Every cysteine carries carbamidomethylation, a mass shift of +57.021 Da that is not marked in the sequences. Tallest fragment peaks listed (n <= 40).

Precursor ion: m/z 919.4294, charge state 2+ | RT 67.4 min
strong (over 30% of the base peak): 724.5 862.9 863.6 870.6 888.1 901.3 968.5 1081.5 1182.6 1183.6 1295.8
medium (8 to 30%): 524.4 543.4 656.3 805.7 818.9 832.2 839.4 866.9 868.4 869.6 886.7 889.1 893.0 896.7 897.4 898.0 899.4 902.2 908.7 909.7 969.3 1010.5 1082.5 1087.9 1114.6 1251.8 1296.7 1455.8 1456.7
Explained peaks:
y10 1182.6
y8 968.5
b8 870.6
y10+i 1183.6
y9 1081.5
y15(2+) 862.9
y11 1295.8
y6 724.5
y12 1455.8
y12+i 1456.7
y8+i 969.3
y7 839.4
y9+i 1082.5
b5 543.4
b10 1114.6
b6 656.3
y4 524.4
ID: IPTACITIEDAEMMSR
Chance of being right: 99%
Mods: only the fixed ones
Bonds covered: 9 of 15
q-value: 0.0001
Precursor neutral mass: 1836.844 Da

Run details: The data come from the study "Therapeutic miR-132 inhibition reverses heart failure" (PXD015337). This one is from Rattus norvegicus. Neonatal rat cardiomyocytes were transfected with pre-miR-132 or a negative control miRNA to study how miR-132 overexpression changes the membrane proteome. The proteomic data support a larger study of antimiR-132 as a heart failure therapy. Sample details: material: neonatal rat cardiomyocytes, membrane protein fraction. The digest was prepared with trypsin. The spectra were recorded on Orbitrap Fusion Lumos. Expect fragment mass errors of up to 0.5 m/z.